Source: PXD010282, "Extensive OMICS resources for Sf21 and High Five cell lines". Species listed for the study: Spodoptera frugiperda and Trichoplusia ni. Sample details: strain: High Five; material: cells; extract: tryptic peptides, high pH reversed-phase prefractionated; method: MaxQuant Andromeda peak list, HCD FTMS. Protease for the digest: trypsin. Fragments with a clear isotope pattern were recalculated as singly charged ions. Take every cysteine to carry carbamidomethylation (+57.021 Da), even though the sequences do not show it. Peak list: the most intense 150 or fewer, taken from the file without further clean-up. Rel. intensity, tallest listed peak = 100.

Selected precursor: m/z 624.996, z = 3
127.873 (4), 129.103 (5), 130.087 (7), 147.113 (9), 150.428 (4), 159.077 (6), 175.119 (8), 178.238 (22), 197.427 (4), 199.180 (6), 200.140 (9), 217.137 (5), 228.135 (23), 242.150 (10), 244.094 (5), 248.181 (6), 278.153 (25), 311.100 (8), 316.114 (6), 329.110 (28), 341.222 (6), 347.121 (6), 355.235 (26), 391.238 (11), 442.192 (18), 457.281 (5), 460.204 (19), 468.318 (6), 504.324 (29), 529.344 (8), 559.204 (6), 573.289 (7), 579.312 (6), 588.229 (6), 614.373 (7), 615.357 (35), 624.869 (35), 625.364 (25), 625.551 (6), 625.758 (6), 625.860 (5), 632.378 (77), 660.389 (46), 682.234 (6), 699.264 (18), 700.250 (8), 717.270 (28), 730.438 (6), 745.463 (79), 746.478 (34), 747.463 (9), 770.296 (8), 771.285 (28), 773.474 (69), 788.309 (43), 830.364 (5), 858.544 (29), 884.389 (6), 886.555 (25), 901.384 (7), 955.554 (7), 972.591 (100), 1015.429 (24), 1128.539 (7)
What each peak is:
* 129.103 = y1-H2O+
* 130.087 = y1-NH3+
* 147.113 = y1+
* 159.077 = b2+
* 200.140 = int IN-CO
* 228.135 = int IN
* 242.150 = int IQ
* 244.094 = int NE
* 278.153 = y2+
* 316.114 = int DEA
* 355.235 = int LIQ
* 391.238 = y3+
* 468.318 = int LIQL
* 504.324 = y4+
* 588.229 = b6+
* 615.357 = y5-NH3+
* 632.378 = y5+
* 699.264 = b7-H2O+
* 700.250 = b7-NH3+
* 717.270 = b7+
* 745.463 = y6+
* 770.296 = b8-H2O+
* 771.285 = b8-NH3+
* 788.309 = b8+
* 858.544 = y7+
* 901.384 = b9+
* 955.554 = y8-NH3+
* 972.591 = y8+
* 1015.429 = b10+
* 1128.539 = b11+
Best hit: ASANEDEAINLIQLLMK (high)
Elemental formula: C80H137N21O28S
Theoretical neutral mass: 1871.9663 Da
Protein: Copper homeostasis protein cutC homolog (LOC113499476, A0A7E5W528)
Location: 304-320
Species: Trichoplusia ni